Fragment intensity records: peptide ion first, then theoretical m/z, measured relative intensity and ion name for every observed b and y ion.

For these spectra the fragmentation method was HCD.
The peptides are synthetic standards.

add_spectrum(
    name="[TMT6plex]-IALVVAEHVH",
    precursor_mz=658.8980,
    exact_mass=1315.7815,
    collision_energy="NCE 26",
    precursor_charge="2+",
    ms2=[(156.0768,44.0,"y(1)"),(255.1452,15.0,"y(2)"),(343.2543,5.0,"b(1)"),(392.2041,9.0,"y(3)"),(414.2914,2.0,"b(2)"),(521.2466,2.0,"y(4)"),(527.3754,3.0,"b(3)"),(531.8291,78.0,"b(8)++"),(581.3633,100.0,"b(9)++"),(592.2838,2.0,"y(5)"),(626.4438,4.0,"b(4)"),(691.3522,2.0,"y(6)"),(725.5123,6.0,"b(5)"),(796.5494,5.0,"b(6)"),(925.5920,22.0,"b(7)"),(974.5418,3.0,"y(9)"),(1062.6509,11.0,"b(8)"),(1161.7194,12.0,"b(9)")]
)

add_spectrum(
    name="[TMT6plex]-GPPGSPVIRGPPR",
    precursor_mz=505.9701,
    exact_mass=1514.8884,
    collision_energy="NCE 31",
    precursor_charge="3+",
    ms2=[(175.1190,38.0,"y(1)"),(272.1717,3.0,"y(2)"),(287.1917,46.0,"b(1)"),(291.6772,4.0,"y(5)++"),(348.2192,6.0,"y(6)++"),(369.2245,16.0,"y(3)"),(384.2444,11.0,"b(2)"),(426.2459,59.0,"y(4)"),(446.2798,17.0,"y(8)++"),(489.7958,3.0,"y(9)++"),(518.3065,4.0,"y(10)++"),(538.3187,39.0,"b(4)"),(545.8322,38.0,"b(9)++"),(566.8329,20.0,"y(11)++"),(574.3429,30.0,"b(10)++"),(582.3470,2.0,"y(5)"),(615.3593,69.0,"y(12)++"),(622.8693,9.0,"b(11)++"),(625.3507,100.0,"b(5)"),(671.3956,41.0,"b(12)++"),(794.4995,1.0,"y(7)"),(821.4719,28.0,"b(7)"),(891.5523,2.0,"y(8)"),(934.5559,5.0,"b(8)"),(1132.6586,3.0,"y(11)")]
)

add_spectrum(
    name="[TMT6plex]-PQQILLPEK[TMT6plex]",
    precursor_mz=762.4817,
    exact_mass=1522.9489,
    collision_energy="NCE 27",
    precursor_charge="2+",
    ms2=[(376.2757,37.0,"y(1)"),(455.2816,15.0,"b(2)"),(505.3183,2.0,"y(2)"),(583.3401,22.0,"b(3)"),(602.3711,100.0,"y(3)"),(696.4242,33.0,"b(4)"),(715.4551,28.0,"y(4)"),(809.5082,33.0,"b(5)"),(828.5392,25.0,"y(5)"),(922.5923,49.0,"b(6)"),(941.6233,8.0,"y(6)"),(1069.6819,4.0,"y(7)"),(1148.6876,6.0,"b(8)"),(1197.7405,1.0,"y(8)")]
)

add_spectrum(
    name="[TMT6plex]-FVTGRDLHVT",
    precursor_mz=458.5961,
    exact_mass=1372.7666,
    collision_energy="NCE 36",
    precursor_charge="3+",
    ms2=[(110.0706,44.0,"imm(H)"),(120.0655,3.0,"y(1)"),(219.1339,3.0,"y(2)"),(377.2386,7.0,"b(1)"),(395.7423,4.0,"b(5)++"),(453.2558,100.0,"b(6)++"),(476.3070,6.0,"b(2)"),(509.7978,33.0,"b(7)++"),(577.3547,3.0,"b(3)"),(578.3273,33.0,"b(8)++"),(634.3762,1.0,"b(4)"),(898.4741,2.0,"y(8)"),(905.5042,3.0,"b(6)"),(997.5425,1.0,"y(9)"),(1018.5883,5.0,"b(7)")]
)

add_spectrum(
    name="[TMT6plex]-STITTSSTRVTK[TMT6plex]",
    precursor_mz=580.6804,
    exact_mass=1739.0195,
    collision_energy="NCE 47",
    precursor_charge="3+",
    ms2=[(317.2022,47.0,"b(1)"),(376.2757,83.0,"y(1)"),(418.2499,87.0,"b(2)"),(477.3234,100.0,"y(2)"),(531.3340,74.0,"b(3)"),(554.8298,7.0,"y(8)++"),(576.3918,69.0,"y(3)"),(582.8247,8.0,"b(9)++"),(632.3817,40.0,"b(4)"),(661.8957,9.0,"y(10)++"),(682.8828,6.0,"b(11)++"),(712.4196,6.0,"y(11)++"),(733.4293,21.0,"b(5)"),(820.4614,13.0,"b(6)"),(907.4934,9.0,"b(7)"),(1007.6047,7.0,"y(7)"),(1209.7001,11.0,"y(9)")]
)

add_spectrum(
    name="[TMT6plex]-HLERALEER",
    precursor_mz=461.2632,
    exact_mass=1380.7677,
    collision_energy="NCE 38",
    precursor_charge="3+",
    ms2=[(175.1190,100.0,"y(1)"),(184.1182,11.0,"b(1)++"),(304.1616,93.0,"y(2)"),(305.1815,11.0,"b(3)++"),(367.2291,64.0,"b(1)"),(383.2321,26.0,"b(4)++"),(387.2169,27.0,"y(6)++"),(418.7506,11.0,"b(5)++"),(433.2041,24.0,"y(3)"),(451.7382,6.0,"y(7)++"),(475.2927,16.0,"b(6)++"),(480.3132,25.0,"b(2)"),(508.2802,19.0,"y(8)++"),(539.8140,59.0,"b(7)++"),(546.2882,26.0,"y(4)"),(604.3353,47.0,"b(8)++"),(609.3558,18.0,"b(3)"),(617.3253,51.0,"y(5)")]
)

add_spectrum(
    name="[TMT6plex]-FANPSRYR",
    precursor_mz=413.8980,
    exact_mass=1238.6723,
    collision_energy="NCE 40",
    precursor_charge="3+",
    ms2=[(175.1190,86.0,"y(1)"),(247.6453,2.0,"y(3)++"),(338.1823,32.0,"y(2)"),(339.6877,22.0,"y(5)++"),(377.2386,100.0,"b(1)"),(396.7092,6.0,"y(6)++"),(432.2278,16.0,"y(7)++"),(448.2757,68.0,"b(2)"),(451.7559,3.0,"b(6)++"),(494.2834,2.0,"y(3)"),(562.3187,45.0,"b(3)"),(581.3154,4.0,"y(4)"),(659.3714,1.0,"b(4)"),(678.3682,11.0,"y(5)"),(746.4034,4.0,"b(5)"),(792.4111,4.0,"y(6)"),(863.4482,5.0,"y(7)")]
)

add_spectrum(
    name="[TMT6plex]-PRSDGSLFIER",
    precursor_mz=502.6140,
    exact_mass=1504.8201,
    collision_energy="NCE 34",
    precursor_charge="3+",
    ms2=[(175.1190,64.7,"y(1)"),(242.1657,8.8,"b(2)++"),(285.6817,2.9,"b(3)++"),(304.1616,5.9,"y(2)"),(343.1952,100.0,"b(4)++"),(371.7059,2.9,"b(5)++"),(415.2219,8.8,"b(6)++"),(417.2456,17.7,"y(3)"),(471.7639,26.5,"b(7)++"),(545.2982,47.1,"b(8)++"),(564.3140,32.3,"y(4)"),(601.8402,17.7,"b(9)++"),(666.3615,23.5,"b(10)++"),(677.3981,8.8,"y(5)"),(764.4301,2.9,"y(6)"),(821.4516,29.4,"y(7)"),(829.4365,2.9,"b(6)"),(942.5206,2.9,"b(7)"),(1023.5106,2.9,"y(9)"),(1089.5890,5.9,"b(8)")]
)

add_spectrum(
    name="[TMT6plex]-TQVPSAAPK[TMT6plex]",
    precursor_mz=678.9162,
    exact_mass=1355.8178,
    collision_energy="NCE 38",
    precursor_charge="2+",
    ms2=[(331.2179,20.0,"b(1)"),(376.2757,11.0,"y(1)"),(459.2765,77.0,"b(2)"),(473.3285,100.0,"y(2)"),(544.3656,16.0,"y(3)"),(558.3448,65.0,"b(3)"),(615.4027,9.0,"y(4)"),(702.4348,8.0,"y(5)"),(742.4297,4.0,"b(5)"),(799.4875,88.0,"y(6)"),(813.4668,13.0,"b(6)"),(884.5039,22.0,"b(7)"),(898.5559,6.0,"y(7)"),(1026.6145,3.0,"y(8)")]
)

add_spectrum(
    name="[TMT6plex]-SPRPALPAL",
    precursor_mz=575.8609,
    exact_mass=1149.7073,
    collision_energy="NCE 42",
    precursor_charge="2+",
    ms2=[(132.1019,8.0,"y(1)"),(203.1390,22.0,"y(2)"),(300.1918,100.0,"y(3)"),(317.2022,58.0,"b(1)"),(369.2371,7.0,"y(7)++"),(369.7266,46.0,"b(5)++"),(417.7634,4.0,"y(8)++"),(426.2687,29.0,"b(6)++"),(474.7950,40.0,"b(7)++"),(510.3136,19.0,"b(8)++"),(570.3561,10.0,"b(3)"),(581.3657,7.0,"y(6)"),(667.4089,6.0,"b(4)"),(737.4669,3.0,"y(7)"),(738.4460,12.0,"b(5)"),(834.5196,63.0,"y(8)"),(851.5300,18.0,"b(6)"),(948.5828,1.0,"b(7)"),(1019.6199,2.0,"b(8)")]
)

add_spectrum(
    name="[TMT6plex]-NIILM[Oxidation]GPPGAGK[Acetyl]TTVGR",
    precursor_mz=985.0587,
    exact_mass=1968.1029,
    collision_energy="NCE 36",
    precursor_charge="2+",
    ms2=[(175.1190,8.0,"y(1)"),(232.1404,5.0,"y(2)"),(331.2088,6.0,"y(3)"),(344.2131,77.0,"b(1)"),(432.2565,6.0,"y(4)"),(457.2972,100.0,"b(2)"),(533.3042,5.0,"y(5)"),(541.8013,3.0,"y(11)++"),(570.3813,80.0,"b(3)"),(683.4653,41.0,"b(4)"),(703.4097,3.0,"y(6)"),(760.4312,6.0,"y(7)"),(830.5007,5.0,"b(5)"),(831.4683,5.0,"y(8)"),(887.5222,7.0,"b(6)"),(888.4897,5.0,"y(9)"),(984.5750,8.0,"b(7)"),(985.5425,18.0,"y(10)"),(1082.5953,24.0,"y(11)"),(1139.6167,42.0,"y(12)")]
)

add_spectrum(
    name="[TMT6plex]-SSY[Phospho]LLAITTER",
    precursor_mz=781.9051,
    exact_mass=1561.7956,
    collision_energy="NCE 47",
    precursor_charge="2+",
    ms2=[(175.1190,100.0,"y(1)"),(304.1616,16.0,"y(2)"),(317.2022,34.0,"b(1)"),(404.2343,35.0,"b(2)"),(405.2092,15.0,"y(3)"),(506.2569,18.0,"y(4)"),(619.3409,8.0,"y(5)"),(647.2639,40.0,"b(3)"),(690.3781,15.0,"y(6)"),(760.3480,65.0,"b(4)"),(803.4622,10.0,"y(7)"),(873.4321,40.0,"b(5)"),(944.4692,26.0,"b(6)")]
)